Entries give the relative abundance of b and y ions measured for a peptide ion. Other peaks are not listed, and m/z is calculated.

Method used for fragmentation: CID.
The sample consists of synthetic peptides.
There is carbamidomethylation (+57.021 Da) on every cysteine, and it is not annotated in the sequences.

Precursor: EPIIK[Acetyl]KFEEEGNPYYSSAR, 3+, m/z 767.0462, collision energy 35
```
333.188: 40 y3
420.220: 170 y4
422.203: 490 y7^2
453.271: 20 b4
479.225: 90 y8^2
507.736: 30 y9^2
572.257: 30 y10^2
583.283: 260 y5
623.376: 20 b5
636.778: 20 y11^2
643.337: 10 b10^2
671.848: 30 b11^2
701.299: 40 y12^2
728.870: 80 b12^2
746.347: 170 y6
751.471: 30 b6
838.881: 250 y14^2
843.400: 1000 y7
858.928: 10 b14^2
898.540: 70 b7
923.934: 250 y15^2
940.459: 40 b15^2
957.442: 110 y8
980.476: 100 y16^2
1014.464: 100 y9
1027.582: 10 b8
1037.018: 50 y17^2
1063.010: 10 b18^2
1085.544: 10 y18^2
1143.506: 20 y10
1272.549: 20 y11
1456.732: 10 b12
```

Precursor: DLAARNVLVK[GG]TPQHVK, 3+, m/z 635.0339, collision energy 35
```
229.118: 81 b2
246.181: 50 y2
256.153: 10 y4^2
300.155: 50 b3
304.679: 30 y5^2
321.172: 20 b6^2
355.203: 50 y6^2
370.706: 101 b7^2
371.193: 61 b4
383.240: 50 y3
427.248: 121 b8^2
476.272: 313 y7^2
511.299: 50 y4
525.806: 495 y8^2
527.294: 101 b5
582.348: 192 y9^2
597.851: 111 b10^2
608.352: 1000 y5
641.337: 50 b6
648.375: 40 b11^2
696.902: 10 b12^2
709.399: 525 y6
740.405: 374 b7
760.931: 71 b13^2
766.955: 111 y12^2
802.473: 252 y13^2
829.460: 343 b14^2
837.992: 566 y14^2
853.489: 596 b8
878.995: 454 b15^2
951.537: 303 y7
952.557: 808 b9
1050.605: 152 y8
1163.690: 20 y9
1194.695: 20 b10
```

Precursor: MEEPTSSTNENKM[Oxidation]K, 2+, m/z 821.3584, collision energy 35
```
261.090: 68 b2
294.148: 68 y2
390.133: 136 b3
422.243: 45 y3
536.286: 114 y4
626.796: 1000 y11^2
665.329: 45 y5
675.265: 45 b6
691.317: 318 y12^2
755.838: 45 y13^2
762.297: 45 b7
779.372: 68 y6
863.345: 45 b8
880.419: 91 y7
967.451: 159 y8
977.388: 23 b9
1054.483: 136 y9
1106.431: 68 b10
1155.531: 68 y10
1220.474: 23 b11
1252.584: 364 y11
1348.568: 45 b12
1381.626: 45 y12
```

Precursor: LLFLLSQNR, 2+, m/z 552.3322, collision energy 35
```
175.119: 20 y1
227.175: 220 b2
289.162: 140 y2
374.244: 320 b3
417.220: 260 y3
439.248: 510 y7^2
487.328: 500 b4
495.790: 60 y8^2
504.252: 1000 y4
600.412: 650 b5
617.337: 640 y5
687.444: 110 b6
730.421: 290 y6
815.503: 90 b7
877.489: 530 y7
929.545: 30 b8
990.573: 10 y8
```

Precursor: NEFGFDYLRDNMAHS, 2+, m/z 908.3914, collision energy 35
```
314.146: 20 y3
391.161: 40 b3
445.186: 20 y4
448.183: 20 b4
553.756: 30 y9^2
559.229: 80 y5
595.251: 10 b5
611.269: 10 y10^2
674.256: 50 y6
684.804: 30 y11^2
686.302: 40 b11^2
710.278: 70 b6
713.314: 70 y12^2
751.822: 20 b12^2
786.849: 520 y13^2
830.357: 100 y7
851.370: 50 y14^2
855.870: 1000 b14^2
873.341: 30 b7
943.441: 70 y8
986.425: 10 b8
1106.505: 300 y9
1142.526: 70 b9
1221.532: 110 y10
1257.553: 180 b10
1368.600: 30 y11
1371.596: 50 b11
1425.622: 90 y12
1502.637: 120 b12
1572.690: 30 y13
1573.674: 560 b13
```

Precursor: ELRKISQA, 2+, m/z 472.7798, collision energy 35
```
218.114: 50 y2
243.134: 20 b2
305.146: 90 y3
351.716: 30 y6^2
364.227: 40 b6^2
399.235: 110 b3
408.259: 1000 y7^2
418.230: 20 y4
428.256: 260 b7^2
527.330: 60 b4
546.325: 40 y5
640.414: 200 b5
702.426: 40 y6
727.446: 80 b6
```

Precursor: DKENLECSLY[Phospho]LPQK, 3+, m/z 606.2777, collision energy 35
```
243.158: 10 y4^2
244.129: 30 b2
300.653: 30 b5^2
364.673: 10 y5^2
365.174: 80 b6^2
372.224: 130 y3
373.172: 60 b3
421.215: 100 y6^2
445.190: 100 b7^2
464.731: 120 y7^2
485.308: 180 y4
487.215: 40 b4
488.706: 120 b8^2
544.746: 740 y8^2
600.299: 50 b5
665.809: 50 y10^2
666.763: 230 b10^2
722.831: 20 y11^2
723.305: 80 b11^2
728.338: 1000 y5
729.341: 460 b6
771.831: 20 b12^2
787.352: 60 y12^2
835.860: 180 b13^2
841.422: 140 y6
851.400: 20 y13^2
889.372: 80 b7
928.454: 170 y7
976.404: 80 b8
1088.485: 30 y8
1089.488: 20 b9
```

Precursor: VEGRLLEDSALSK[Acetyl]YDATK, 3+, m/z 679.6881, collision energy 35
```
229.118: 20 b2
248.160: 70 y2
286.140: 10 b3
319.198: 70 y3
384.200: 40 y6^2
399.229: 30 b7^2
427.716: 250 y7^2
434.225: 220 y4
442.241: 20 b4
456.743: 40 b8^2
484.258: 240 y8^2
500.259: 80 b9^2
519.777: 50 y9^2
535.777: 460 b10^2
555.325: 20 b5
563.293: 30 y10^2
592.320: 540 b11^2
597.288: 650 y5
620.806: 20 y11^2
635.836: 280 b12^2
668.409: 80 b6
685.328: 10 y12^2
720.888: 310 b13^2
741.870: 20 y13^2
767.393: 350 y6
797.452: 80 b7
798.412: 20 y14^2
802.420: 230 b14^2
854.425: 1000 y7
859.933: 250 b15^2
876.462: 10 y15^2
895.452: 270 b16^2
904.973: 70 y16^2
912.479: 170 b8
945.976: 540 b17^2
967.509: 410 y8
969.494: 20 y17^2
999.511: 60 b9
1038.547: 30 y9
1070.548: 330 b10
1125.579: 10 y10
1183.632: 150 b11
1270.664: 20 b12
```

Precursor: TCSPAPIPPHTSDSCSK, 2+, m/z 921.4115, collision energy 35
```
461.190: 20 y8^2
481.208: 80 y4
517.208: 40 b5
558.243: 60 y10^2
596.234: 10 y5
663.311: 40 y12^2
683.266: 40 y6
727.344: 230 b7
747.356: 150 y14^2
784.314: 50 y7
790.872: 160 y15^2
824.397: 20 b8
1018.426: 50 y9
1058.509: 30 b10
1115.479: 1000 y10
1159.556: 10 b11
1325.615: 170 y12
1361.615: 100 b13
1493.705: 30 y14
1580.737: 10 y15
```

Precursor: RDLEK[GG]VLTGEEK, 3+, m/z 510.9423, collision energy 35
```
257.635: 80 b4^2
272.135: 120 b2
276.155: 140 y2
338.679: 40 y6^2
378.704: 320 b5^2
385.219: 180 b3
388.213: 20 y7^2
405.198: 130 y3
428.238: 390 b6^2
462.219: 480 y4
484.780: 750 b7^2
514.262: 170 b4
535.304: 230 b8^2
563.267: 950 y5
563.814: 210 b9^2
573.804: 20 y9^2
628.336: 120 b10^2
630.346: 40 y10^2
676.351: 1000 y6
687.859: 20 y11^2
692.857: 100 b11^2
756.400: 150 b5
775.420: 260 y7
855.468: 80 b6
968.552: 10 b7
```

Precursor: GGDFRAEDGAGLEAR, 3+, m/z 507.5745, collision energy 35
```
175.119: 10 y1
230.077: 20 b3
244.645: 40 y4^2
246.156: 110 y2
273.156: 60 y5^2
308.674: 50 y6^2
337.185: 30 y7^2
367.167: 40 b7^2
375.199: 480 y3
394.698: 30 y8^2
424.680: 70 b8^2
453.191: 80 b9^2
488.710: 1000 b10^2
494.738: 20 y10^2
517.220: 40 b11^2
533.247: 20 b5
545.304: 820 y5
572.789: 40 y11^2
573.762: 280 b12^2
604.284: 20 b6
616.341: 60 y6
638.284: 110 b13^2
646.323: 70 y12^2
673.363: 70 y7
703.837: 80 y13^2
733.326: 60 b7
788.390: 40 y8
848.353: 50 b8
905.375: 40 b9
976.412: 40 b10
1033.433: 40 b11
```